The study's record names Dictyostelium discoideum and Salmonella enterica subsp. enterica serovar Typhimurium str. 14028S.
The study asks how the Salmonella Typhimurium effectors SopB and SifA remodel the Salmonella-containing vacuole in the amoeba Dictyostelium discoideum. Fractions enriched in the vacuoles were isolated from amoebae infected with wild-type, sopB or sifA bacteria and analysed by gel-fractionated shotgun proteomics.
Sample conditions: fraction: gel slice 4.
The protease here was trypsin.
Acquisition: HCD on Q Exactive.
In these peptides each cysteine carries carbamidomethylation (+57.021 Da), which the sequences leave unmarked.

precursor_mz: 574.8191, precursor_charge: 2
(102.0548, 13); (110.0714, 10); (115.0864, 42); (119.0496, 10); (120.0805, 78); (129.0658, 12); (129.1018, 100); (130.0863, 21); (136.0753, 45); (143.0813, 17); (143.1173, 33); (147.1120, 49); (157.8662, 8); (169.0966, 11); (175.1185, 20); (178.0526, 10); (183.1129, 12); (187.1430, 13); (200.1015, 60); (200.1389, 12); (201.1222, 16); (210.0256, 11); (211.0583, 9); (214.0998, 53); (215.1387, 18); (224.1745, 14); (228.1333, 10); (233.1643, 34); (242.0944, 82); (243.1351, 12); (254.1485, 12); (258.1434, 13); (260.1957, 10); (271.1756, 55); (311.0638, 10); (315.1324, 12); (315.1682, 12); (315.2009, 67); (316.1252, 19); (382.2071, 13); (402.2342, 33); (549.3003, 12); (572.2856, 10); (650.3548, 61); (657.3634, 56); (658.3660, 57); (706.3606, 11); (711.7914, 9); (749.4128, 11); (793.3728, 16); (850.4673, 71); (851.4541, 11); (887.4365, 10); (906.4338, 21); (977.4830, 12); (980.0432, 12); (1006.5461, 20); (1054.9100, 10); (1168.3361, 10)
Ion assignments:
y1 +K 147.1120
y3 +PA 315.2009
y4 +S 402.2342
y5 +F 549.3003
y6 +T 650.3548
y7 +V 749.4128
y8 +T 850.4673
y10 +GV 1006.5461
b2 +AA 143.0813
b3 +G 200.1015
y1-H2O 129.1018
y1-NH3 130.0863
y2-H2O 200.1389
y2-NH3 201.1222
b5-H2O 382.2071
a2 115.0864
internal-AGV 228.1333
internal-GVT 258.1434
Imm-F 120.0805
Possible identities:
- AAGVTVTFSPAK (99%)
Formula: C52H85N13O16; Monoisotopic mass: 1147.6237 Da; Error: -0.1 ppm; Cleavages seen: 9 of 11; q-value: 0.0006; Organism: Dictyostelium discoideum